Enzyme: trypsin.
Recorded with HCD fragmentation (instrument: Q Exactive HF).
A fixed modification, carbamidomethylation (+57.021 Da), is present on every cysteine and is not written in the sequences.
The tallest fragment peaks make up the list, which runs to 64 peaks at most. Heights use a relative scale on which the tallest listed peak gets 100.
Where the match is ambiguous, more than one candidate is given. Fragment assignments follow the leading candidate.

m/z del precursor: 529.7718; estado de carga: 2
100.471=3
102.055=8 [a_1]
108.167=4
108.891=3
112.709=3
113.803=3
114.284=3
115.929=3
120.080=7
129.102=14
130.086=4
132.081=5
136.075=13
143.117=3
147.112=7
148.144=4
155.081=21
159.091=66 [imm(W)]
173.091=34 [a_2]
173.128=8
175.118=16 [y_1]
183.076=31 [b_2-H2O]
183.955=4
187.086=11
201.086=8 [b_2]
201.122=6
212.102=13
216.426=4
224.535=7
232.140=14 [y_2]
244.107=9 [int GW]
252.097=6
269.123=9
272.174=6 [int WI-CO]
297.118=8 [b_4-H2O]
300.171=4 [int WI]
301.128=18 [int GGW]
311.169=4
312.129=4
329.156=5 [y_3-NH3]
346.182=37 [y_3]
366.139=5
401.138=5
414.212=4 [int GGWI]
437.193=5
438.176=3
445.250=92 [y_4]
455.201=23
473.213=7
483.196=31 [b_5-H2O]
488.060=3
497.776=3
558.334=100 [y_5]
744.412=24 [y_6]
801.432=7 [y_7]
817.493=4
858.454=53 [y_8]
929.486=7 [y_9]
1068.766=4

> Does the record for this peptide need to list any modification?
No.

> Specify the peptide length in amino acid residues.
Residues: 10.

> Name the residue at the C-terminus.
Arginine, i.e. R.

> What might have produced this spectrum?
EAGGWIVNGR (0.99)

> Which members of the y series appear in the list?
y1, y2, y3, y4, y5, y6, y7, y8 and y9.

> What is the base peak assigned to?
m/z 558.334 is y_5: the last 5 residues (IVNGR), charge 1+.

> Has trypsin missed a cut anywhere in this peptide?
Missed cleavages: none.

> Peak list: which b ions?
b2.